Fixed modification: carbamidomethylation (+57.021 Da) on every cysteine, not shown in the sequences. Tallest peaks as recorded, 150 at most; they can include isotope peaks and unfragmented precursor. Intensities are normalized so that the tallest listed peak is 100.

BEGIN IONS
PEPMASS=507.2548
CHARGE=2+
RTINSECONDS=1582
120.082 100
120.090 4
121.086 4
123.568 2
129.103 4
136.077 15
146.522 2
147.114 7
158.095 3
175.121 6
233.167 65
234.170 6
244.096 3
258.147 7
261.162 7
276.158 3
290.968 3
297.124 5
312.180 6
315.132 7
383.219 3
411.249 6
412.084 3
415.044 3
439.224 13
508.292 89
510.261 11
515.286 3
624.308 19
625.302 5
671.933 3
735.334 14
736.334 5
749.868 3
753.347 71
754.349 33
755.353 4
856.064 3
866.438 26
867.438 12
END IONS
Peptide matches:
1. FLENAYEK | almost certain
Mods: none
Molecular formula: C47H68N10O15
Mass error: +8.4 ppm
Source protein: Lanosterol 14-alpha demethylase (CYP51A1, Q16850)
Interpreted peaks: 120.082 [Imm-F]; 121.086 [Imm-F iso1]; 129.103 [y1-H2O]; 136.077 [Imm-Y]; 147.114 [y1]; 233.167 [a2]; 234.170 [a2 iso1]; 244.096 [EN internal]; 258.147 [y2-H2O]; 261.162 [b2]; 276.158 [y2]; 297.124 [ENA-H2O internal]; 315.132 [ENA internal]; 439.224 [y3]; 510.261 [y4]; 624.308 [y5]; 735.334 [y6-H2O]; 736.334 [y6-H2O iso1]; 753.347 [y6]; 754.349 [y6 iso1]; 755.353 [y6 iso2]; 866.438 [y7]; 867.438 [y7 iso1]

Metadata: This one is from Homo sapiens. The spectra were recorded with HCD fragmentation.